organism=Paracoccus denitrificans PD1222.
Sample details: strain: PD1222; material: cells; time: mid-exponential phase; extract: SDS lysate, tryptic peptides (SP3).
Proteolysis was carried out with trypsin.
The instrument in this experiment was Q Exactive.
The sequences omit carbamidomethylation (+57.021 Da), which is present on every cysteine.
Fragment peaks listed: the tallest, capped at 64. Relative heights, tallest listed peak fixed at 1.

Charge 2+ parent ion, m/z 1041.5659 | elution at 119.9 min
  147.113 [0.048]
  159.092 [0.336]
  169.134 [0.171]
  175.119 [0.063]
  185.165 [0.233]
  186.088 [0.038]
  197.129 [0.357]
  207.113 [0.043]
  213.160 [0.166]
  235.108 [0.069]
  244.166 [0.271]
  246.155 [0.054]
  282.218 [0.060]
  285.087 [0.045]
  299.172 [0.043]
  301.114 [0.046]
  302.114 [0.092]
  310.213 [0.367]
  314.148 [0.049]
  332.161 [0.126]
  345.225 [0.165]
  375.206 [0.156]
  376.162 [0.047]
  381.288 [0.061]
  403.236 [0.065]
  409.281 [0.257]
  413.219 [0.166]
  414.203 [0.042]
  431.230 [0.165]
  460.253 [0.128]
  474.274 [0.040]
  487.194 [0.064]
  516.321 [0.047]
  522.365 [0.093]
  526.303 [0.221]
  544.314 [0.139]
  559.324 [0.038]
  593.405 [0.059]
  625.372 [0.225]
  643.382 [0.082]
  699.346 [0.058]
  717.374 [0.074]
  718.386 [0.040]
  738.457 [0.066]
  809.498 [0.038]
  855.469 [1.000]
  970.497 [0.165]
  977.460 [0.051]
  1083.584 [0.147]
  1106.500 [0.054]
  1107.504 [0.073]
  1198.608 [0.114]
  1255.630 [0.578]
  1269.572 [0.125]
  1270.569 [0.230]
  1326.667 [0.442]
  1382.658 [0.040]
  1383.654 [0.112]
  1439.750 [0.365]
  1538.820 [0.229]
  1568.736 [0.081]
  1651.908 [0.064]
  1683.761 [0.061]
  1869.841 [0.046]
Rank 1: SFPVIVLAGDIDPQAVDVAR
ID confidence: very high, 99%
Monoisotopic mass: 2081.1157 Da
Explained intensity: 70%
Bonds covered: 16 of 19
Source protein: Ribosomal protein L11 methyltransferase (prmA, A1AZP0)
Protein positions: 169-188
Protein's organism: Paracoccus denitrificans
Measured neutral mass: 2081.117 Da
Peaks accounted for: int(PV-CO) (169.134), y1 (175.119), int(PV) (197.129), a2 (207.113), b2 (235.108), y2 (246.155), int(QAV) (299.172), int(PVI) (310.213), b3-H2O (314.148), b3 (332.161), y3 (345.225), a4 (403.236), int(PVIV) (409.281), b4-H2O (413.219), b4 (431.230), y4 (460.253), a5 (516.321), int(PVIVL) (522.365), b5-H2O (526.303), b5 (544.314), y5 (559.324), int(PVIVLA) (593.405), b6-H2O (625.372), b6 (643.382), b7-H2O (738.457), b8-H2O (809.498), y8 (855.469), y9 (970.497), y10 (1083.584), y11 (1198.608), y12 (1255.630), y13 (1326.667), y14 (1439.750), y15 (1538.820), y16 (1651.908)
Probably mixed in: IVWDGQIYEMEGWVMPK/2 at m/z 1041.00, with y1 (147.113), b2 (213.160), y2 (244.166), y3 (375.206), y4 (474.274), b6 (699.346), y6 (717.374), y8 (977.460), y9 (1106.500), y10 (1269.572), y11 (1382.658)